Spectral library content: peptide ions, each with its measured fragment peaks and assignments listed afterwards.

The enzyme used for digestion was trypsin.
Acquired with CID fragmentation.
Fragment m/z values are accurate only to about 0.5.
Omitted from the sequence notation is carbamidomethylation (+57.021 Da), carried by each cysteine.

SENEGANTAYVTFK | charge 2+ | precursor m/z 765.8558
• m/z 1079.4 (I 13)
• m/z 1078.4 (I 22)
• m/z 1072.5 (I 16) y10+ isotope
• m/z 1071.4 (I 24) y10+
• m/z 1035.4 (I 15)
• m/z 1034.4 (I 36)
• m/z 952.4 (I 24)
• m/z 944.5 (I 19)
• m/z 943.4 (I 19) y8+
• m/z 757.4 (I 50)
• m/z 756.5 (I 42) parent-H2O++
• m/z 753.6 (I 21)
• m/z 750.1 (I 25)
• m/z 749.2 (I 65)
• m/z 748.4 (I 73)
• m/z 747.4 (I 100)
• m/z 746.2 (I 14)
• m/z 739.5 (I 28)
• m/z 738.5 (I 24)
• m/z 731.4 (I 15)
• m/z 730.4 (I 34)
• m/z 729.4 (I 45)
• m/z 728.3 (I 12) y6+
• m/z 722.2 (I 13)
• m/z 721.3 (I 17)
• m/z 712.3 (I 13)
• m/z 708.9 (I 18)
• m/z 708.3 (I 13)
• m/z 705.2 (I 12)
• m/z 682.8 (I 15)
• m/z 675.1 (I 19)
• m/z 660.3 (I 16)
• m/z 659.5 (I 18)
• m/z 658.3 (I 30)
• m/z 657.5 (I 42) y5+
• m/z 644.6 (I 12)
• m/z 631.2 (I 17)
• m/z 494.2 (I 17) y4+
• m/z 480.0 (I 13)
• m/z 395.2 (I 22) y3+
Est. probability: 99%

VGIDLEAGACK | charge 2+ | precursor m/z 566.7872
• m/z 1033.4 (I 20) y10+
• m/z 959.6 (I 34)
• m/z 864.4 (I 43)
• m/z 863.2 (I 46) y8+
• m/z 748.2 (I 43) y7+
• m/z 725.0 (I 18)
• m/z 710.7 (I 29)
• m/z 699.1 (I 21)
• m/z 690.1 (I 20)
• m/z 636.2 (I 26) y6+ isotope
• m/z 635.2 (I 48) y6+
• m/z 627.3 (I 24) b6+
• m/z 601.3 (I 19)
• m/z 579.1 (I 21)
• m/z 578.4 (I 30)
• m/z 560.9 (I 22)
• m/z 558.9 (I 60)
• m/z 558.2 (I 56)
• m/z 557.5 (I 97) parent-H2O++
• m/z 555.5 (I 20)
• m/z 554.4 (I 37)
• m/z 553.1 (I 26)
• m/z 550.0 (I 39)
• m/z 549.1 (I 76)
• m/z 548.4 (I 22)
• m/z 547.6 (I 21)
• m/z 546.3 (I 20)
• m/z 539.3 (I 19)
• m/z 531.6 (I 56)
• m/z 506.1 (I 69) y5+
• m/z 505.2 (I 19)
• m/z 488.8 (I 44) y9++
• m/z 484.8 (I 27)
• m/z 480.2 (I 62)
• m/z 479.4 (I 22)
• m/z 468.3 (I 100)
• m/z 461.3 (I 24)
• m/z 435.0 (I 42) y4+
• m/z 385.1 (I 20) b4+
• m/z 225.1 (I 18)
Est. probability: 99%